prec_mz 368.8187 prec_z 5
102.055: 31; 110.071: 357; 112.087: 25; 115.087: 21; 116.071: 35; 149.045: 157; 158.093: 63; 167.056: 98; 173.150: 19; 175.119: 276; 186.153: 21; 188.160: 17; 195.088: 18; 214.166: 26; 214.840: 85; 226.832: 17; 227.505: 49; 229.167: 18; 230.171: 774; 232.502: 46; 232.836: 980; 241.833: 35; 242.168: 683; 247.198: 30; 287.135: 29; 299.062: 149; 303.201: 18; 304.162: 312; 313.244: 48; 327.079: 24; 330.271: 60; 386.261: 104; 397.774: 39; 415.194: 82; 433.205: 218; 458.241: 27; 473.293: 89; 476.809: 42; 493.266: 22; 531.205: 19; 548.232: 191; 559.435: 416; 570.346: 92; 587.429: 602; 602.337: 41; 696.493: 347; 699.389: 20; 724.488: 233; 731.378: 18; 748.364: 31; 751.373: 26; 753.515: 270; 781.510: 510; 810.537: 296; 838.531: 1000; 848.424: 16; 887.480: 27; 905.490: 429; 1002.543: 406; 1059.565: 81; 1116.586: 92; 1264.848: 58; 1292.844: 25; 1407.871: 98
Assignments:
y1 +R	175.119
y2 +E	304.162
y3 +E	433.205
y4 +D	548.232
y5 +K(+229.16)	905.490
y6 +P	1002.543
y7 +G	1059.565
y8 +G	1116.586
b1 +(+229.16)-K(+229.16)	587.429
b2 +H	724.488
b2^3+	242.168
b3 +G	781.510
b4 +G	838.531
b6 +PK(+229.16)	1292.844
b7 +D	1407.871
y1-NH3	158.093
y2-NH3	287.135
y3-H2O	415.194
y4-NH3	531.205
y5-H2O	887.480
y6-NH3^2+	493.266
a1	559.435
a2	696.493
a3	753.515
a4	810.537
a6	1264.848
internal HG	195.088
internal K(+229.16)D	473.293
internal PK(+229.16)D	570.346
internal K(+229.16)DE	602.337
internal PK(+229.16)DE	699.389
internal K(+229.16)DEE	731.378
immonium E	102.055
immonium H	110.071
immonium R-NH3	112.087
tag ion	230.171
Leading candidate: (+229.16)-K(+229.16)HGGPK(+229.16)DEER - 99%
PTMs: a TMT 6/10/11-plex tag on the N-terminus, a TMT 6/10/11-plex tag on K1 and a TMT 6/10/11-plex tag on K6 | Theoretical neutral mass: 1839.0571 Da | Precursor mass error: -0.0 ppm | Explained intensity: 79% | Bond coverage: 9 of 9 | Protein match: Superoxide dismutase [Cu-Zn] (SOD1, P00441) | Position in protein: 71-80 | Species: Homo sapiens | Observed mass: 1839.057 Da | Residues whose order the peaks leave open: none

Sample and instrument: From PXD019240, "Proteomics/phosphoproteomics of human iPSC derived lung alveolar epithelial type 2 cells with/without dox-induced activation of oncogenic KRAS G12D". Sampled organism(s): Homo sapiens. Sample details: strain: iPSC line with NKX2-1 GFP and SFTPC tdTomato reporters; material: iPSC-derived alveolar epithelial type 2 cells; genotype: doxycycline-inducible KRAS G12D in AAVS1; extract: whole proteome; tmt mix: doxycycline vs vehicle. The peptides result from digestion with trypsin. The instrument in this experiment was Q Exactive HF-X. Peaks come from MaxQuant's processed lists, in which most multiply charged fragments are given as 1+.